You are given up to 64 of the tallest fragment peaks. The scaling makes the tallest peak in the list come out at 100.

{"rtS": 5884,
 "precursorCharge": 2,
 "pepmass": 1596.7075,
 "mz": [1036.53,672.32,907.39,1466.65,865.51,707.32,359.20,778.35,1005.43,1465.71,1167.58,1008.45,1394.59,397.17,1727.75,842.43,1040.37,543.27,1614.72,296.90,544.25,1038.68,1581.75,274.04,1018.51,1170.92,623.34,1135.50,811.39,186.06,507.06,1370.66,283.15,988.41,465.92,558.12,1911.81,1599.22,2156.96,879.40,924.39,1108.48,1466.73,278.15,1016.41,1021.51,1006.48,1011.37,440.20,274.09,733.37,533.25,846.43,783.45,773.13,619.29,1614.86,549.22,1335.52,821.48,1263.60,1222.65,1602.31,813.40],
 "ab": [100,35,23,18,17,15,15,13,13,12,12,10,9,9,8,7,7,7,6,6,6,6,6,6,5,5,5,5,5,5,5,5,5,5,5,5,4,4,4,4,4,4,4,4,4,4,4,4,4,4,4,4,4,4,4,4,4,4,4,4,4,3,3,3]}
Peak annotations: 359.20 (y3 +PDK), 672.32 (y6 +EPS), 842.43 (y8 +GI), 1036.53 (y10 +PP), 1167.58 (y11 +M), 1465.71 (y14 +PSN), 707.32 (b6), 778.35 (b7 +A), 907.39 (b8 +E), 1135.50 (b10 +VE), 1394.59 (b12 +QM), 1727.75 (b15 +AFD), 1911.81 (b17 +PS), 1018.51 (y10-H2O), 1263.60 (y12-H2O), 879.40 (a8), 397.17 (int(PSPD))
Call: NPANYFAEVEQMAFDPSNMPPGIEPSPDK
Probability: 0.90
Other candidates: -
Chemical formula: C141H206N34O47S2
Monoisotopic mass: 3191.4216 Da
Precursor error: -6.6 ppm
Bond coverage: 12 of 28
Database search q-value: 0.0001
Observed mass: 3191.400 Da
Order not shown by the fragments: N1-F6, V9-E10, Q11-M12, A13-D15, P16-S17, G22-I23, E24-S26, P27-K29

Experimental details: Derived from Rattus norvegicus. The sample: strain: Sprague-Dawley; material: liver tissue. The protein sample was treated with trypsin for digestion. Recorded on impact II.